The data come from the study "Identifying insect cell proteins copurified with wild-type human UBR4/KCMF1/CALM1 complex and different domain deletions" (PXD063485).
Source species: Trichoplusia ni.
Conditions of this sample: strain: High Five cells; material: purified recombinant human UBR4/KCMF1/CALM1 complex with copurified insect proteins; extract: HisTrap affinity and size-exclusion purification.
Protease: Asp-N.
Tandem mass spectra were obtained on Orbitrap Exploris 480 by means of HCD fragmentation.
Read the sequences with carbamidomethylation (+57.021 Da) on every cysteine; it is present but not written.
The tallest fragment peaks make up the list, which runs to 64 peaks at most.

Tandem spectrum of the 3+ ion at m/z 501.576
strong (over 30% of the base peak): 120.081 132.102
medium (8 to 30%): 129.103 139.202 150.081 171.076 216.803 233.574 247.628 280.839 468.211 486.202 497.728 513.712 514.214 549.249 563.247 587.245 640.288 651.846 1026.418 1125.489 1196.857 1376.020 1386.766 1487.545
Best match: DKAMGHPCEVFVI (confidence 0.90)
Modifications: only the fixed ones; Calculated monoisotopic mass: 1501.7058 Da; Source protein: Eukaryotic translation initiation factor 3 subunit I (LOC113494477, A0A7E5VK21); Position in protein: 113-125; Protein's organism: Trichoplusia ni; Order not shown by the fragments: D1-H6, P7-E9, F11-V12
Marked peaks: 132.102 (y1) | 640.288 (b6) | 1026.418 (b9) | 513.712 (b9++) | 1125.489 (b10) | 563.247 (b10++) | 486.202 (b5-NH3) | 120.081 (imm(F))